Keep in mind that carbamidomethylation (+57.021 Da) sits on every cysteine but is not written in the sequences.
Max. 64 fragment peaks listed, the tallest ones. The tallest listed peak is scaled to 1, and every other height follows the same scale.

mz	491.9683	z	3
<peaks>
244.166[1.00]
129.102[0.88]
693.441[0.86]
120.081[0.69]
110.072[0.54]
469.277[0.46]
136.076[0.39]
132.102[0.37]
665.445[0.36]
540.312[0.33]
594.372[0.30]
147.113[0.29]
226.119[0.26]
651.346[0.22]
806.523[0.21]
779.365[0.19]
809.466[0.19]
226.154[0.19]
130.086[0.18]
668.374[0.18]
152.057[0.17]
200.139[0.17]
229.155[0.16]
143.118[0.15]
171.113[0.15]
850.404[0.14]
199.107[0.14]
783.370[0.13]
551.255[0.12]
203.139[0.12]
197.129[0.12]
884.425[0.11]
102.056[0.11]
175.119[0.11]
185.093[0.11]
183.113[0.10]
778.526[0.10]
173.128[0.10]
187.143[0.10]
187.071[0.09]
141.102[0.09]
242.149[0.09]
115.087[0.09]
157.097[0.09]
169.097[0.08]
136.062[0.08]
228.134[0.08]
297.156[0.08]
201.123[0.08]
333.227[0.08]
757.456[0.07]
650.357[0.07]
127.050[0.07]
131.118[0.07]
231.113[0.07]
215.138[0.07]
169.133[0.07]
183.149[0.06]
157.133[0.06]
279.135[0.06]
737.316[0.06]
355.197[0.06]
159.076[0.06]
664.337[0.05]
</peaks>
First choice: GVLRPAVLQAPQPK (99%)
Share of listed intensity explained: 53%; Backbone bonds with an ion: 8 of 13; Taxon: Mus musculus
Fragment assignments:
129.102,a2+
130.086,y1-NH3+
141.102,int PA-CO
143.118,int AV-CO
147.113,y1+
157.097,b2+
169.097,int PA
171.113,int AV
226.119,int PQ
226.154,y2-H2O+
242.149,int LQ
244.166,y2+
297.156,int QAP
355.197,y3-NH3+
469.277,y4+
540.312,y5+
594.372,b6+
651.346,y6-NH3+
665.445,a7+
668.374,y6+
693.441,b7+
778.526,a8+
806.523,b8+

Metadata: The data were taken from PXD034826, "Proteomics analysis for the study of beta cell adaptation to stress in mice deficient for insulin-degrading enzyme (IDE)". The sample was obtained from Mus musculus. The protease used was trypsin. Mass spectrometer used: timsTOF. Fragments with a clear isotope pattern were recalculated as singly charged ions.